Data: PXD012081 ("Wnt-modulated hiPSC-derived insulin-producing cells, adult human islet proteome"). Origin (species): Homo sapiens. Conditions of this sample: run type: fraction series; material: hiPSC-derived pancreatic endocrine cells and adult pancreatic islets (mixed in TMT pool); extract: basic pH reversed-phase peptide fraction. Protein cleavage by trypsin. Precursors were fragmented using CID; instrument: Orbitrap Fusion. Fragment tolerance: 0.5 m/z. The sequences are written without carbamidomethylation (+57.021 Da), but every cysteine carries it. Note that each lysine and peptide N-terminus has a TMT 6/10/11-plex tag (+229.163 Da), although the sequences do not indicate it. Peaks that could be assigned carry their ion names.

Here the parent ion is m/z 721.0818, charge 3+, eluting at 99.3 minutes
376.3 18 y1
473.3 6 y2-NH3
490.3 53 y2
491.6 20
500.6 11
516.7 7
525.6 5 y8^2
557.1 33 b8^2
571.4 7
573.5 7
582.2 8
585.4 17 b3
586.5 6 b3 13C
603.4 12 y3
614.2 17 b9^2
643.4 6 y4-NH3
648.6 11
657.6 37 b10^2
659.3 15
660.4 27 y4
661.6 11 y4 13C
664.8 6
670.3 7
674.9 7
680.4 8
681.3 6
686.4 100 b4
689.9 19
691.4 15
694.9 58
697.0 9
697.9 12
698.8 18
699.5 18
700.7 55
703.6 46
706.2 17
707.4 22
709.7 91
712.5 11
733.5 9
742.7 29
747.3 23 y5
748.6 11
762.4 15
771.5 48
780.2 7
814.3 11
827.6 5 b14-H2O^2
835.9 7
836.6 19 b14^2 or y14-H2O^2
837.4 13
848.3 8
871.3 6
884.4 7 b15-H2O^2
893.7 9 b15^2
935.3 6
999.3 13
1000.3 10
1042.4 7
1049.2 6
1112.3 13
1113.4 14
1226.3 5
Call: EILTQGQINSTSGLNK
Match confidence: high
Runners-up: none
Modifications: only the fixed ones | Molecular formula: C87[13C]8H163N23[15N]2O31 | Precursor error: +3.7 ppm | Intensity explained: 35% | Bond coverage: 10 of 15 | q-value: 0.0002 | Source protein: Lysine-specific demethylase 9 (RSBN1, Q5VWQ0) | Organism: Homo sapiens